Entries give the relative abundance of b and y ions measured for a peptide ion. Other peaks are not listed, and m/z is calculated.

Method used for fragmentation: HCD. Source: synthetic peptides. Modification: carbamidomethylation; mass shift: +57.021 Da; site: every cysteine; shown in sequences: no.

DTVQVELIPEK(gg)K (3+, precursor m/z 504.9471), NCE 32
(147.113,3) y1
(217.082,6) b2
(308.177,31) y4 2+
(316.150,3) b3
(364.719,1) y5 2+
(389.251,22) y2
(444.209,10) b4
(518.293,7) y3
(543.277,10) b5
(615.346,100) y4
(672.320,15) b6
(728.430,5) y5
(785.404,6) b7
(841.514,2) y6
(970.557,2) y7
(1069.625,1) y8

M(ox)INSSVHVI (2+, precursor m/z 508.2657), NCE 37
(132.102,9) y1
(231.170,24) y2
(261.127,34) b2
(368.229,100) y3
(375.170,16) b3
(393.184,13) b7 2+
(462.202,11) b4
(467.298,10) y4
(554.330,14) y5
(641.362,18) y6
(648.302,29) b6
(755.405,34) y7
(785.361,4) b7
(868.489,7) y8

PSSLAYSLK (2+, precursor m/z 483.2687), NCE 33
(147.113,28) y1
(185.092,26) b2
(260.197,14) y2
(272.124,12) b3
(347.229,37) y3
(385.208,5) b4
(456.245,5) b5
(510.292,27) y4
(581.329,27) y5
(619.309,4) b6
(694.413,16) y6
(781.445,50) y7
(868.477,100) y8

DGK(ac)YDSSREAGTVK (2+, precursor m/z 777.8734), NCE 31
(147.113,50) y1
(246.181,33) y2
(343.161,99) b3
(347.229,8) y3
(404.250,16) y4
(467.751,6) y9 2+
(475.287,16) y5
(606.796,23) y11 2+
(655.286,5) b12 2+
(691.849,16) y12 2+
(720.360,100) y13 2+
(934.495,27) y9
(1049.522,37) y10
(1080.459,10) b9
(1151.496,9) b10
(1208.518,15) b11
(1212.585,47) y11
(1309.566,35) b12
(1408.634,32) b13

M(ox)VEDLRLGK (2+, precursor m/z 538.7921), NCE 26
(147.113,6) y1
(204.134,10) y2
(247.111,50) b2
(317.218,10) y3
(376.154,18) b3
(415.740,6) y7 2+
(465.274,4) y8 2+
(465.739,3) b8 2+
(473.319,12) y4
(491.181,19) b4
(586.404,36) y5
(604.265,2) b5
(701.430,36) y6
(760.366,9) b6
(830.473,100) y7
(873.450,6) b7
(929.541,11) y8
(930.471,8) b8

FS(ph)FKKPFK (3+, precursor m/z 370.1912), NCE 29
(147.113,60) y1
(196.121,12) y3 2+
(294.181,32) y2
(324.216,9) y5 2+
(391.234,100) y3
(397.750,3) y6 2+
(519.329,44) y4
(647.424,19) y5

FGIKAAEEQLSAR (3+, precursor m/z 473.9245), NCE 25
(175.119,8) y1
(205.097,13) b2
(223.640,7) y4 2+
(246.156,12) y2
(287.669,5) y5 2+
(294.679,2) b6 2+
(318.181,3) b3
(333.188,100) y3
(352.190,2) y6 2+
(359.200,11) b7 2+
(423.721,25) b8 2+
(446.276,93) b4
(487.749,18) y9 2+
(517.313,3) b5
(544.293,2) b10 2+
(551.796,7) y10 2+
(574.331,25) y5
(588.350,8) b6
(608.338,6) y11 2+
(636.849,15) y12 2+
(703.373,5) y6
(717.393,20) b7
(846.436,14) b8
(974.490,14) y9

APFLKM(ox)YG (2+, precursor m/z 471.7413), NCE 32
(169.097,38) b2
(239.103,19) y2
(316.166,13) b3
(386.138,33) y3
(387.696,3) y6 2+
(429.250,4) b4
(436.223,100) y7 2+
(514.233,50) y4
(557.345,5) b5
(627.317,50) y5
(704.380,5) b6
(774.385,55) y6
(871.438,8) y7

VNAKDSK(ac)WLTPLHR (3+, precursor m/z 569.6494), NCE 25
(175.119,11) y1
(214.119,11) b2
(261.661,21) y4 2+
(285.156,4) b3
(312.185,20) y5 2+
(368.727,3) y6 2+
(393.211,9) b7 2+
(461.767,8) y7 2+
(486.251,29) b8 2+
(522.315,100) y4
(528.278,2) b5
(542.793,18) b9 2+
(590.335,2) y9 2+
(593.317,33) b10 2+
(615.310,1) b6
(623.362,64) y5
(647.849,5) y10 2+
(711.896,9) y11 2+
(736.446,30) y6
(747.415,32) y12 2+
(766.915,4) b13 2+
(785.415,34) b7
(804.436,27) y13 2+
(922.526,11) y7
(971.495,23) b8
(1084.579,6) b9
(1185.626,4) b10